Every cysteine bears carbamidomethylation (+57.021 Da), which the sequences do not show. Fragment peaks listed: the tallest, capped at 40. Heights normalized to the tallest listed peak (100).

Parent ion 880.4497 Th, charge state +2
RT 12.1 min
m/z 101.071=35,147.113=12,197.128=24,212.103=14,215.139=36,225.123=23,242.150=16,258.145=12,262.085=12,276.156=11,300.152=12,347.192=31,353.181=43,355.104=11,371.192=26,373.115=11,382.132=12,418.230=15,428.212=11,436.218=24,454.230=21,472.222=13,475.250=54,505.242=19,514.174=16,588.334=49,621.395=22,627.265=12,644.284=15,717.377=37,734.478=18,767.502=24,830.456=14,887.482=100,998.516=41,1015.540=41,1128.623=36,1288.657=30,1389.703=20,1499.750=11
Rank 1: ELQTCLQGLELGAAEK
How sure: 0.99
Modifications: only the fixed ones | Mass error: +1.5 ppm | Bond coverage: 13 of 15 | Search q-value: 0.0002 | Precursor neutral mass: 1758.885 Da | Order taken from the database: E1-Q3
Matched peaks: imm. Q (101.071); y1 (147.113); a2 (215.139); b2-H2O (225.123); internal LQ (242.150); y2-H2O (258.145); internal TC (262.085); y2 (276.156); internal GLE (300.152); y3 (347.192); b3-H2O (353.181); b3 (371.192); y4 (418.230); internal QGLE (428.212); b4-H2O (454.230); y5 (475.250); y6 (588.334); y7 (717.377); y8 (830.456); y9 (887.482); y10-NH3 (998.516); y10 (1015.540); y11 (1128.623); y12 (1288.657); y13 (1389.703); y14-H2O (1499.750)

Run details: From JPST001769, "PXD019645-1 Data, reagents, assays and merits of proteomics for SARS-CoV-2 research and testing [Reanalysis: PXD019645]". The sample was digested using trypsin. Mass spectrometer: Orbitrap Fusion Lumos.